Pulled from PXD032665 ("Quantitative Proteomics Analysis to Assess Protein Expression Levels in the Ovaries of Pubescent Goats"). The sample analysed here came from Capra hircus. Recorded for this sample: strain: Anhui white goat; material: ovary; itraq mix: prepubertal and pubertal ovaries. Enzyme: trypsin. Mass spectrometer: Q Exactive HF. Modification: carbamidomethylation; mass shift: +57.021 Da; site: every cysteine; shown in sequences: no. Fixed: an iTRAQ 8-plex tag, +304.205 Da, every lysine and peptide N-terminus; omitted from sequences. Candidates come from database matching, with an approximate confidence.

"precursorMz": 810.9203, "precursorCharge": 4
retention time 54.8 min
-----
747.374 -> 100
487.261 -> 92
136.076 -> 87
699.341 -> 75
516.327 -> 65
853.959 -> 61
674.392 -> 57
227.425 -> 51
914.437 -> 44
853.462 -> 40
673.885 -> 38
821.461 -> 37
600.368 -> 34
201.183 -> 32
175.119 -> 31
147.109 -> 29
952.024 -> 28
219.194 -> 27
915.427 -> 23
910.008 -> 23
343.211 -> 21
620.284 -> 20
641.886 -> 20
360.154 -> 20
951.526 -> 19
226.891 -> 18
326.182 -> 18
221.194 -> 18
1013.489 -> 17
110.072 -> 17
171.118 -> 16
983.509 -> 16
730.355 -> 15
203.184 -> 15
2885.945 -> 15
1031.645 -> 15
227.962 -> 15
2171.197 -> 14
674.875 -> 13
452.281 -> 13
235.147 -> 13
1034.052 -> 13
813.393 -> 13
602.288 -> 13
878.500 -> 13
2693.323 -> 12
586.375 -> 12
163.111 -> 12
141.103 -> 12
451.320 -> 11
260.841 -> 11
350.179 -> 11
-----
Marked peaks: 175.119 = y1, 343.211 = y3, 487.261 = y5, 602.288 = y6, 699.341 = y7, 350.179 = y7^2, 813.393 = y8, 914.437 = y9, 1013.489 = y10, 452.281 = b1, 1031.645 = b3, 516.327 = b3^2, 600.368 = b5^2, 673.885 = b6^2, 853.462 = b9^2, 910.008 = b10^2, 983.509 = b11^2, 326.182 = y3-17, 360.154 = internal-PFD, 136.076 = immonium Y, 674.392 = b6^2 M+1, 853.959 = b9^2 M+1
Likeliest peptide: FFKPAM(ox)PFDLM(ox)VYVTNPDGSPAR (99%)
Precursor error: -2.7 ppm
Share of listed intensity explained: 55%
Cleavages seen: 15 of 22
Observed mass: 3239.652 Da